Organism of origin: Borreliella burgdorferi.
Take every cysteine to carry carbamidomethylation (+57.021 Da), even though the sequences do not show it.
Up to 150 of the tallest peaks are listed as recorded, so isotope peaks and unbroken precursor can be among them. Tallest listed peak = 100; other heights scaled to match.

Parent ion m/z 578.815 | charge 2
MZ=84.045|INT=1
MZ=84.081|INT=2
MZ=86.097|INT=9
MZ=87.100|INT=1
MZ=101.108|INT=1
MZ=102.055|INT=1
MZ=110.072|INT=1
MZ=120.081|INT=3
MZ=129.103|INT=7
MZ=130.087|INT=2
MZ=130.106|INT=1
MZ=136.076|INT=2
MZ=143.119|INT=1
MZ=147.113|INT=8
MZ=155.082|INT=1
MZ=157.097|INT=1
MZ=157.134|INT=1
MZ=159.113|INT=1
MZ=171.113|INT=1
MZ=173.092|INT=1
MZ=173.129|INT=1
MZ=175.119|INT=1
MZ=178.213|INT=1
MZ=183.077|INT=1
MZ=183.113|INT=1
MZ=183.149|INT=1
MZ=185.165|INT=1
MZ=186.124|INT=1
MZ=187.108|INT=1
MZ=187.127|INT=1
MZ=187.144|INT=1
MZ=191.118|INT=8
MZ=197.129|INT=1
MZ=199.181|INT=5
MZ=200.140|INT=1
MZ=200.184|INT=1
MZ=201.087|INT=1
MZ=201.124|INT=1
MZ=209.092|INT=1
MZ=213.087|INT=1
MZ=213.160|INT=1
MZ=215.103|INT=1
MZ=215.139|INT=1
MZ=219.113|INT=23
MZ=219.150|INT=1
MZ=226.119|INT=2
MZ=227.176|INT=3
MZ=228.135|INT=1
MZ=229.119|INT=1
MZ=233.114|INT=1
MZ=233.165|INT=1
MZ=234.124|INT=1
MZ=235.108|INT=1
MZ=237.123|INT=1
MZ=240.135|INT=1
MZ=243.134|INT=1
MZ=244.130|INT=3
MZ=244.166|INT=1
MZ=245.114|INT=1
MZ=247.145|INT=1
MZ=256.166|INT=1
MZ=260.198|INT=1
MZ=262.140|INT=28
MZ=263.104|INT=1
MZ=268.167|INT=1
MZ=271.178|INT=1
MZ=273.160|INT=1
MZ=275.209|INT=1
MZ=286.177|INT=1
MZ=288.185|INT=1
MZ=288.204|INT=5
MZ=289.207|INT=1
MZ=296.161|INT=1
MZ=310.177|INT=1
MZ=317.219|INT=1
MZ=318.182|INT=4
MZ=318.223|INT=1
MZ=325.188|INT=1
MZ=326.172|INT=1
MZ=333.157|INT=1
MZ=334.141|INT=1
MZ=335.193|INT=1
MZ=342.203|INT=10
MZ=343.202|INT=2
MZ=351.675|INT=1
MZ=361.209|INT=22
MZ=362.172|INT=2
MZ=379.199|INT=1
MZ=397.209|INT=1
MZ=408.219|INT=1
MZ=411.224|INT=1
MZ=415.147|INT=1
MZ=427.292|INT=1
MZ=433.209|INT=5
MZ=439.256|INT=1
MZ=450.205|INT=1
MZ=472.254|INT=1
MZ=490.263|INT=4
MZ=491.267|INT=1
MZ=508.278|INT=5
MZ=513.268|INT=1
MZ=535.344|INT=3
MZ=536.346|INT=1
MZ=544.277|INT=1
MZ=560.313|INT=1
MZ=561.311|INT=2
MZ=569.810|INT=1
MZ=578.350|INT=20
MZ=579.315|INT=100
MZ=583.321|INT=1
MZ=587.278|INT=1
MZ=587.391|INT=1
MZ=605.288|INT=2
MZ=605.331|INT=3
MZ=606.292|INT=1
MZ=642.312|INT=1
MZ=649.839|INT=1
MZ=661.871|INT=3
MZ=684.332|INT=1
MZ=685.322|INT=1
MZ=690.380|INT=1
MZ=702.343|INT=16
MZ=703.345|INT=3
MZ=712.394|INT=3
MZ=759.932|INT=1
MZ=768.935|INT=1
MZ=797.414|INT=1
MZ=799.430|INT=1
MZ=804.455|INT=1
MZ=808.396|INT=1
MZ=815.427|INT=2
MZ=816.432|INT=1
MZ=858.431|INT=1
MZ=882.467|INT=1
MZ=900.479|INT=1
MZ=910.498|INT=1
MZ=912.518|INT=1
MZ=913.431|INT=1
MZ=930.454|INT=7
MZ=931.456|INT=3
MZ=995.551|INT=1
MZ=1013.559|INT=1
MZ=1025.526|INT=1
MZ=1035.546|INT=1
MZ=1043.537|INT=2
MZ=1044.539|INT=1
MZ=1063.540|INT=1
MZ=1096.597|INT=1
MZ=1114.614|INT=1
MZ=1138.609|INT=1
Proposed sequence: LLN(deam)SALSFYK
Estimated confidence: 98%
Chemical formula: C55H85N11O16 | Monoisotopic mass: 1155.6176 Da | Share of listed intensity explained: 19% | Bond coverage: 6 of 9 | Neutral mass: 1155.615 Da | Stretches of unproven order: S4-L6, S7-F8
Assignments: b3 342.203 | imm L/I 86.097 | y1 147.113 | y8 930.454 | y1-H2O 129.103 | a2 199.181 | imm F 120.081 | b2 227.176 | y8 isotope 931.456 | y1-NH3 130.087 | y7 815.427 | b3 isotope 343.202 | imm Y 136.076 | imm K-NH3 84.081 | y9 1043.537 | parent-H2O²⁺ 569.810 | y2 310.177 | y7 isotope 816.432 | y9 isotope 1044.539 | b4-H2O 411.224 | y9-H2O 1025.526 | y4 544.277 | y7²⁺ 408.219 | a2 isotope 200.184 | y8-NH3 913.431 | imm L/I isotope 87.100 | y1-H2O isotope 130.106 | y9-H2O²⁺ 513.268 | y7-H2O 797.414 | imm K 101.108